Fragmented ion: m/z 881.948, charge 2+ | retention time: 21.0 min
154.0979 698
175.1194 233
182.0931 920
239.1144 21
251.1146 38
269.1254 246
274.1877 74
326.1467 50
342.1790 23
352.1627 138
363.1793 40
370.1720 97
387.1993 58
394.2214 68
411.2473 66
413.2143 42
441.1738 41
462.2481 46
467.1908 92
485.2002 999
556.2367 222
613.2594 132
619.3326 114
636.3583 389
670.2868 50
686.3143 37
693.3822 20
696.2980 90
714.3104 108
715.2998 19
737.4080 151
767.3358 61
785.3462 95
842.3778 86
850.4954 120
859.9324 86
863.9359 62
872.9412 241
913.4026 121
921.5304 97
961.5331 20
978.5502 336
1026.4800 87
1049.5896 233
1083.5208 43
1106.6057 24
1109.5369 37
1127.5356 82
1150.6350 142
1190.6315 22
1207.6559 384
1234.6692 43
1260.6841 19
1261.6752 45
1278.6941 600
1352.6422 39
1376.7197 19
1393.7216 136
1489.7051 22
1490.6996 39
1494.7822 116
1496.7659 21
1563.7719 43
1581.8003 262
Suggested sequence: QAS(-h2o)TDAGTAGALTPQHVR
Conf.: 0.50
Alternative assignments: -
Fragment annotation: 175.12 is y1, 182.09 is b2-18, 251.11 is b3-18, 269.13 is b3, 274.19 is y2, 342.18 is a4, 352.16 is b4-18, 363.18 is internal-PQH, 370.17 is b4, 394.22 is y3-17, 411.25 is y3, 462.25 is internal-PQHV, 467.19 is b5-18, 485.20 is b5, 556.24 is b6, 613.26 is b7, 619.33 is y5-17, 636.36 is y5, 686.31 is a8, 696.30 is b8-18, 714.31 is b8, 737.41 is y6, 767.34 is b9-18, 785.35 is b9, 850.50 is y7, 872.94 is p-18^2, 913.40 is b11, 921.53 is y8, 978.55 is y9, 1026.48 is b12, 1049.59 is y10, 1127.54 is b13, 1150.64 is y11, 1190.63 is y12-17, 1207.66 is y12, 1260.68 is y13-18, 1261.68 is y13-17, 1278.69 is y13, 1352.64 is b15, 1393.72 is y14, 1489.71 is b16, 1490.70 is b16 M+1, 1494.78 is y15

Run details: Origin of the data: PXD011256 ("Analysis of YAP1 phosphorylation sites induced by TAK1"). Sample organism: Homo sapiens. The study maps YAP residues phosphorylated by the kinase TAK1. Flag-tagged YAP was immunoprecipitated from HEK293T cells co-transfected with HA-tagged wild-type TAK1 or a kinase-dead TAK1 mutant, and its phosphorylation sites were compared by LC-MS/MS. Sample conditions: strain: HEK293T; material: cells; genotype: Flag-YAP with HA-TAK1 overexpression; extract: anti-Flag immunoprecipitate (YAP). Proteolysis was carried out with trypsin. MS/MS on LTQ Orbitrap Elite, fragmentation by HCD.